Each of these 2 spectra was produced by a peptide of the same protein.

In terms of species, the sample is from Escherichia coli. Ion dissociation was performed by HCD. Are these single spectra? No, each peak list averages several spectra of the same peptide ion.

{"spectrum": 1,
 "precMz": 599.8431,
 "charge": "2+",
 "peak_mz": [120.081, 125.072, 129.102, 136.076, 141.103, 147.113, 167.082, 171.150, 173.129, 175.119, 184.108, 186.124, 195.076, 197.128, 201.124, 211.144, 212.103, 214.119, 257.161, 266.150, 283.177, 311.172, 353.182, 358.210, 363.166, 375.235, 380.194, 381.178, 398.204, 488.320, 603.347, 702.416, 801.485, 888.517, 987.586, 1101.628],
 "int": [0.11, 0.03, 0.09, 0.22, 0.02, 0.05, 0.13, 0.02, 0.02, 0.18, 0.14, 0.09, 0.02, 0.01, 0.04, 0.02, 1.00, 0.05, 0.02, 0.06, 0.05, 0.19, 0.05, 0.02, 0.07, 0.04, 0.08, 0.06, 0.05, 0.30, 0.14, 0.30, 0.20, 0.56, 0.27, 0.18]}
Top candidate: PNVSVVDLTVR (99%)
Fragment assignments: 173.129 (int(TV-28)), 175.119 (y1), 184.108 (a2), 186.124 (int(NV-28)), 195.076 (b2-17), 201.124 (int(TV)), 212.103 (b2), 214.119 (int(NV)), 257.161 (y2-17), 283.177 (a3), 311.172 (b3), 358.210 (y3-17), 375.235 (y3), 380.194 (b4-18), 381.178 (b4-17), 398.204 (b4), 488.320 (y4), 603.347 (y5), 702.416 (y6), 801.485 (y7), 888.517 (y8), 987.586 (y9), 1101.628 (y10)

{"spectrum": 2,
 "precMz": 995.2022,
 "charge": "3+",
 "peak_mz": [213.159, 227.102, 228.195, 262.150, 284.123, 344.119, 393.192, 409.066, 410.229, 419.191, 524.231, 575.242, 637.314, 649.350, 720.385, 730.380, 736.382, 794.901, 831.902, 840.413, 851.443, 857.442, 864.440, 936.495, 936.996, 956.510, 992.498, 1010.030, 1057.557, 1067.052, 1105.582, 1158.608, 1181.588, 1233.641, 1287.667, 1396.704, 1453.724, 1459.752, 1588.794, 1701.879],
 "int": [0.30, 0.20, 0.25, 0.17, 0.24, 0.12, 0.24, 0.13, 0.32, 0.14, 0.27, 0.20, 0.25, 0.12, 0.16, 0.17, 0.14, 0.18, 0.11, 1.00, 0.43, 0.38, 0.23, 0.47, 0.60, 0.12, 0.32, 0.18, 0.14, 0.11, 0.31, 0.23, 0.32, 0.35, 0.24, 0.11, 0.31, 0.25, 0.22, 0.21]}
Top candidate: PLAKVINDNFGIIEGLMTTVHATTATQK (98%)
Fragment assignments: 213.159 (int(VI)), 344.119 (int(NDN)), 649.350 (y6), 720.385 (y7), 730.380 (y14^2), 794.901 (y15^2), 840.413 (y8-17), 851.443 (y16^2), 857.442 (y8), 936.495 (y18^2), 936.996 (y18^2+i), 956.510 (y9), 1010.030 (y19^2), 1057.557 (y10), 1067.052 (y20^2), 1158.608 (y11), 1181.588 (y22^2), 1287.667 (y24^2), 1459.752 (y14), 1588.794 (y15), 1701.879 (y16)

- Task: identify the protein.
  Glyceraldehyde-3-phosphate dehydrogenase A (gapA, P0A9B2).

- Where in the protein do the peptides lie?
  PLAKVINDNFGIIEGLMTTVHATTATQK (157-184), PNVSVVDLTVR (236-246).

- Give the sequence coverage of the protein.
  39 of 331 residues covered (12%).